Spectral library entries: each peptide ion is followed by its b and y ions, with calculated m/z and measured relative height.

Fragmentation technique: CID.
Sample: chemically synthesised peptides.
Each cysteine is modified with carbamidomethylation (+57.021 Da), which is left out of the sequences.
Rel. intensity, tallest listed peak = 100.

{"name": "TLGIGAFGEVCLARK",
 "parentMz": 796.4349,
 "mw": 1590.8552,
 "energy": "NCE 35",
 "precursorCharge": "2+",
 "mz": [272.160,303.214,374.251,385.245,438.242,442.266,487.335,513.303,540.287,575.805,604.316,647.366,660.372,660.858,689.369,717.393,723.382,745.911,746.434,846.436,875.477,932.498,945.504,1079.567,1105.535,1150.604,1207.625,1218.619,1289.656,1320.709,1377.731,1445.757],
 "i": [10,5,7,3,1,2,6,6,6,5,26,23,12,12,100,3,5,5,32,3,15,53,5,59,2,17,61,2,1,5,11,4],
 "assignment": ["b3","y2","y3","b4","y7++","b5","y4","b6","y9++","y10++","y11++","y5","b7","y12++","y13++","b8","b14++","y14++","y6","b9","y7","y8","b10","y9","b11","y10","y11","b12","b13","y12","y13","b14"]}

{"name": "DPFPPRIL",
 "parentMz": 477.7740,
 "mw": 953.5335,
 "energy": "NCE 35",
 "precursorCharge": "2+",
 "mz": [213.087,245.186,249.674,298.200,355.685,360.155,371.734,401.287,412.227,420.261,457.208,498.340,554.261,595.393,710.362,742.461,823.446,839.514],
 "i": [7,9,1,13,2,51,72,1,32,9,6,19,1,100,3,11,12,1],
 "assignment": ["b2","y2","y4++","y5++","b6++","b3","y6++","y3","b7++","y7++","b4","y4","b5","y5","b6","y6","b7","y7"]}

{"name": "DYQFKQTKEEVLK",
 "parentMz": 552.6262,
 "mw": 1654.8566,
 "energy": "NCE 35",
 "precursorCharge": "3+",
 "mz": [147.113,244.658,260.197,279.098,309.179,341.663,359.265,373.226,405.693,407.156,423.750,488.308,520.264,551.827,554.225,584.785,617.350,625.361,649.307,689.390,698.841,745.445,755.383,770.922,810.378,846.493,911.426,974.552,1039.521,1102.647,1168.563,1249.715,1297.606,1377.774,1396.674],
 "i": [1,1,8,17,1,2,10,5,1,16,7,22,4,1,4,8,49,100,13,65,17,13,26,6,7,12,9,8,2,2,1,1,1,1,1],
 "assignment": ["y1","y4++","y2","b2","y5++","b5++","y3","y6++","b6++","b3","y7++","y4","b8++","y9++","b4","b9++","y5","y10++","b10++","y11++","b11++","y6","b12++","y12++","b6","y7","b7","y8","b8","y9","b9","y10","b10","y11","b11"]}

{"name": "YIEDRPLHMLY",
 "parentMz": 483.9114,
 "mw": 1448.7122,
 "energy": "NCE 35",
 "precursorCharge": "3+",
 "mz": [182.081,277.155,282.136,295.165,339.166,387.204,406.197,426.206,444.235,465.255,512.764,521.224,522.768,563.265,578.284,587.290,634.826,643.832,676.349,677.325,773.401,1024.521],
 "i": [46,22,1,29,3,4,4,7,2,48,5,1,8,2,32,100,30,13,1,1,1,1],
 "assignment": ["y1","b2","y4++","y2","b5++","y6++","b3","y3","b7++","y7++","b8++","b4","y8++","y4","b9++","y9++","b10++","y10++","y5","b5","y6","b8"]}

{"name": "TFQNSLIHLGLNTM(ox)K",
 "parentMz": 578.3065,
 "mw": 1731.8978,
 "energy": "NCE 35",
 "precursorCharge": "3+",
 "mz": [198.102,249.123,255.123,294.148,311.665,340.176,377.182,395.196,396.718,465.247,471.246,491.225,509.239,521.789,527.788,556.298,578.257,612.840,621.847,622.323,669.862,678.869,679.344,691.341,742.898,792.428,793.903,804.425,816.432,929.487,941.484,1042.571,1155.655,1242.688,1338.716],
 "i": [1,10,1,1,1,1,1,1,1,5,2,1,1,5,1,1,1,1,4,4,1,31,31,1,100,2,2,1,2,1,1,1,1,1,1],
 "assignment": ["y3++","b2","y4++","y2","y5++","y6++","b3","y3","y7++","y8++","b8++","b4","y4","y9++","b9++","b10++","b5","b11++","y11++","y5","b12++","y12++","y6","b6","y13++","y7","b14++","b7","y14++","y8","b8","y9","y10","y11","b12"]}

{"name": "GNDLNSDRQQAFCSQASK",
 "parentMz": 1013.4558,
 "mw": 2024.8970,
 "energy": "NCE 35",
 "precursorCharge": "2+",
 "mz": [287.099,305.182,400.183,433.241,514.226,520.273,600.274,601.258,655.817,673.808,680.303,713.331,716.285,753.823,756.847,797.339,827.372,861.368,870.410,872.386,896.887,898.409,927.924,940.403,984.945,1000.444,1026.467,1128.503,1154.526,1199.540,1310.627,1346.608,1425.654,1506.639,1512.686,1593.671,1626.729,1721.730,1739.813,1792.767,1879.799],
 "i": [1,4,3,3,1,13,1,1,16,2,24,9,6,4,9,8,32,11,100,12,11,27,15,7,5,11,4,36,6,40,62,55,4,24,7,12,5,20,1,19,3],
 "assignment": ["b3","y3","b4","y4","b5","y5","b11++","b6","y11++","b12++","y6","y12++","b7","b13++","y13++","b14++","y7","b15++","y15++","b8","b16++","y8","y16++","b17++","y17++","b9","y9","b10","y10","b11","y11","b12","y12","b13","y13","b14","y14","b15","y15","b16","b17"]}

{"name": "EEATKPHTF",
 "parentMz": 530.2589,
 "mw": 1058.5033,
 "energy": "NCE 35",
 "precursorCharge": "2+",
 "mz": [166.086,251.126,259.092,267.134,280.140,315.174,328.666,330.130,365.698,397.196,401.216,404.193,431.177,447.719,465.738,501.246,559.272,629.341,730.388,793.384,801.425,930.468],
 "i": [9,2,36,74,1,1,3,5,7,3,62,11,11,100,52,74,3,42,38,39,79,4],
 "assignment": ["y1","y4++","b2","y2","b5++","y5++","b6++","b3","y6++","b7++","y7++","y3","b4","b8++","y8++","y4","b5","y5","y6","b7","y7","y8"]}